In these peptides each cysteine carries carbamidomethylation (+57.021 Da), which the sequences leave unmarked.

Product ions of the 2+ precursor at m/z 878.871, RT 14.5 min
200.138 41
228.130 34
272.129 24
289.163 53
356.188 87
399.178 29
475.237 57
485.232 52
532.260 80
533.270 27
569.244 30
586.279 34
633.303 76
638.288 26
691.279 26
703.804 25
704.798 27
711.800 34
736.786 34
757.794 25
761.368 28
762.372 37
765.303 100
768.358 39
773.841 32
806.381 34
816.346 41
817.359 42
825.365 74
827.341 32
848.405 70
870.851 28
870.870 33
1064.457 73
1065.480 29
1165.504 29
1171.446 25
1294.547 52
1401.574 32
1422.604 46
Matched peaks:
289.163: y2
475.237: y3
532.260: y4
633.303: y5
761.368: y6
848.405: y7
1171.446: y9
1401.574: y11
765.303: y12^2+
228.130: b2
356.188: b3
485.232: b4
586.279: b5
272.129: y2-NH3
569.244: b5-NH3
200.138: a2
Best candidate: NIQETCM[Dioxidation]SQTGWNR
P(correct): 90%
Explained intensity: 48%
Bonds covered: 10 of 13
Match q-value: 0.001

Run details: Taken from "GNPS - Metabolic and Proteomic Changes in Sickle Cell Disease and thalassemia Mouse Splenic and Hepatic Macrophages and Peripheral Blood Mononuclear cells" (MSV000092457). Source species: Mus musculus. Experimental condition: material: spleen macrophages; health: beta-thalassemia; genotype: Hbbth3/+ (heterozygous beta1/beta2 globin deletion). Proteolysis was carried out with trypsin. MS/MS acquired on timsTOF Pro 2.